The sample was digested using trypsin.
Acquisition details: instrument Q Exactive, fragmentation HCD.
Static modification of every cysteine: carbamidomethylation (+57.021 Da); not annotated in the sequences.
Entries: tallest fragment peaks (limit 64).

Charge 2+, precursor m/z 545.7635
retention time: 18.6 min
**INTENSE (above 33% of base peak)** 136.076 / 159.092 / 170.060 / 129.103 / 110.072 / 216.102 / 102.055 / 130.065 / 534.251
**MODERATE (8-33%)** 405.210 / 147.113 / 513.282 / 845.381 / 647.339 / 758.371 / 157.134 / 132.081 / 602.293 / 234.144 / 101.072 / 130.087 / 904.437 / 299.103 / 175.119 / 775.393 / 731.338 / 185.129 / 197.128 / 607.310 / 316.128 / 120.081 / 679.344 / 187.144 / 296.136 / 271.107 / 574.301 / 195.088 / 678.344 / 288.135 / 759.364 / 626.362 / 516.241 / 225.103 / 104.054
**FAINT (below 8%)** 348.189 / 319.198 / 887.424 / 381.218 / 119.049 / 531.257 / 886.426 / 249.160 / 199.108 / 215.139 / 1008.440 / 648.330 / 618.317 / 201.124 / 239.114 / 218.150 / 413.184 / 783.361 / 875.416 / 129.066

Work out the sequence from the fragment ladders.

Charge 2+ and m/z 545.7635 put the neutral mass of the precursor at 1089.512 Da.

From a start of water plus a proton (19.018), the y ions read from the C-terminal end:
y1 147.113: +128.095 = K
y2 234.144: +87.031 = S
y3 348.189: +114.045 = N
y4 405.210: +57.021 = G
y5 534.251: +129.041 = E
y6 647.339: +113.088 = L/I
y7 775.393: +128.054 = Q
y8 904.437: +129.044 = E
Whole peptide (MH+) minus the last y ion: 186.08 = W

The peptide matched here is WEQIEGNSK; its mass is calculated as 1089.509 Da. The mass differences alone cannot distinguish L from I.

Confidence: 99%
Explained peaks:
147.113  y1
234.144  y2
348.189  y3
405.210  y4
534.251  y5
647.339  y6
775.393  y7
904.437  y8
316.128  b2
129.103  y1-H2O
130.087  y1-NH3
516.241  y5-H2O
758.371  y7-NH3
886.426  y8-H2O
887.424  y8-NH3
288.135  a2
101.072  imm(Q)
102.055  imm(E)
159.092  imm(W)